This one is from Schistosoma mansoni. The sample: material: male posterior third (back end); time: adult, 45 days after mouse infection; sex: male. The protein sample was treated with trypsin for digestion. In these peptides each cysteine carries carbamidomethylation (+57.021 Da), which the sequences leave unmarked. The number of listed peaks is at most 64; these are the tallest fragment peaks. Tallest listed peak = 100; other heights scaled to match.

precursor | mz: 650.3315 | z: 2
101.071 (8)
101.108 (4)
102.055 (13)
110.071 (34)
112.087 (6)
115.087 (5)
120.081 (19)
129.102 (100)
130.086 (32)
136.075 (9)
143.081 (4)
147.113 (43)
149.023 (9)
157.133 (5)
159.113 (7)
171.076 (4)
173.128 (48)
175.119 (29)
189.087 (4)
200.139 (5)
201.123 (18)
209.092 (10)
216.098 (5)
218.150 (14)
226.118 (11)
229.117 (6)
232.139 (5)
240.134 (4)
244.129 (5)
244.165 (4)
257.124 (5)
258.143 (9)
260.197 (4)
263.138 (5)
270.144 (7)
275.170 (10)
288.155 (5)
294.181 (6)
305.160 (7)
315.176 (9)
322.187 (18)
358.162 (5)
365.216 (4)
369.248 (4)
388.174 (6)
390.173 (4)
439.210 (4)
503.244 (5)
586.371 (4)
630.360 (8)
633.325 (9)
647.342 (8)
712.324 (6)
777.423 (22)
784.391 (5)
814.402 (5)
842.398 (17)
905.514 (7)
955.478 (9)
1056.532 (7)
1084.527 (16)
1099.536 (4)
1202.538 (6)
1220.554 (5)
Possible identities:
1) SISVEHTGNVEK | 90%
Chemical formula: C54H90N16O21
Calculated monoisotopic mass: 1298.6466 Da
Mass error: +1.4 ppm
Intensity explained: 46%
Bonds covered: 5 of 11
Precursor neutral mass: 1298.648 Da
Stretches of unproven order: S1-I2, V4-E5, T7-E11
Peak identities:
imm. K 101.108
imm. E 102.055
imm. H 110.071
y1-H2O 129.102
y1-NH3 130.086
y1 147.113
a2 173.128
b2 201.123
y2-H2O 258.143
b3-H2O 270.144
b3 288.155
y6 647.342
y7 784.391
y10 1099.536